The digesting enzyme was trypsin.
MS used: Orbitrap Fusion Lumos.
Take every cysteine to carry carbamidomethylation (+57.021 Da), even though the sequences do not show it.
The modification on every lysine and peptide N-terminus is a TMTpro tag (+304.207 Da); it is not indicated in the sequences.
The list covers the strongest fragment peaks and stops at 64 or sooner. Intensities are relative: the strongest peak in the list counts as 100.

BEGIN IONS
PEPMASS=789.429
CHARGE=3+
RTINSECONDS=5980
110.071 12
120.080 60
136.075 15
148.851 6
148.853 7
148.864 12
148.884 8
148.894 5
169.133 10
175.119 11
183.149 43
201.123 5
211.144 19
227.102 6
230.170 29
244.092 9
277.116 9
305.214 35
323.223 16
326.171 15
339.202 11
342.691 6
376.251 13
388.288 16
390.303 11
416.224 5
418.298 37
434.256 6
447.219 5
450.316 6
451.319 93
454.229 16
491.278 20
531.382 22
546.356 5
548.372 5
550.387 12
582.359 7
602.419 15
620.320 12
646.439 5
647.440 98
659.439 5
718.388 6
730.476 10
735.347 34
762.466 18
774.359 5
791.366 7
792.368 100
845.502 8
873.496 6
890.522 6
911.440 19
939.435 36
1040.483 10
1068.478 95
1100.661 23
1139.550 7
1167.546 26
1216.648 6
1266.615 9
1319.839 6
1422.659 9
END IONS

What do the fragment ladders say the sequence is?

The neutral mass of the precursor (m/z 789.429, 3+) is 2365.265 Da.

y series (read from the C-terminus; start 19.018, water plus a proton):
y1 451.319: +432.301 = K(+304.21)
y2 550.387: +99.068 = V
y3 647.440: +97.053 = P
y4 762.466: +115.026 = D
y5 890.522: +128.056 = Q
y7 1100.661: +210.139 = a gap that could be L/I + P
Taking the last y ion from MH+ leaves 1265.61 = unidentified residues

Series: b; read from: N-terminus; start: a proton (1.007):
b1 376.251: +375.244 = A with the terminal +304.21
b2 491.278: +115.027 = D
b3 620.320: +129.042 = E
b4 735.347: +115.027 = D
b5 792.368: +57.021 = G
b6 939.435: +147.067 = F
b7 1068.478: +129.043 = E
b8 1167.546: +99.068 = V
b9 1266.615: +99.069 = V

Together the steps give ADEDGFEVV{210.139}QDPVK, with each open stretch written as its mass.

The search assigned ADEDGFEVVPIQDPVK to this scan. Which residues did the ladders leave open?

PI accounts for the 210.139 gap (calc. 210.137).
The whole peptide comes to 2365.266 Da, against 2365.265 measured.

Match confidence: 0.99
What each peak is: {"792.37": "b5", "647.44": "y3", "1068.48": "b7", "451.32": "y1", "120.08": "F immonium", "183.15": "internal PI-CO", "939.44": "b6", "305.21": "intact tag", "735.35": "b4", "1167.55": "b8", "1100.66": "y7", "491.28": "b2", "211.14": "internal PI", "911.44": "a6", "762.47": "y4", "454.23": "internal PIQD", "376.25": "b1", "620.32": "b3", "550.39": "y2", "339.20": "internal PIQ", "1040.48": "a7", "244.09": "internal QD", "277.12": "internal FE", "1266.62": "b9", "1139.55": "a8", "890.52": "y5", "873.50": "y5-NH3", "774.36": "b5-H2O"}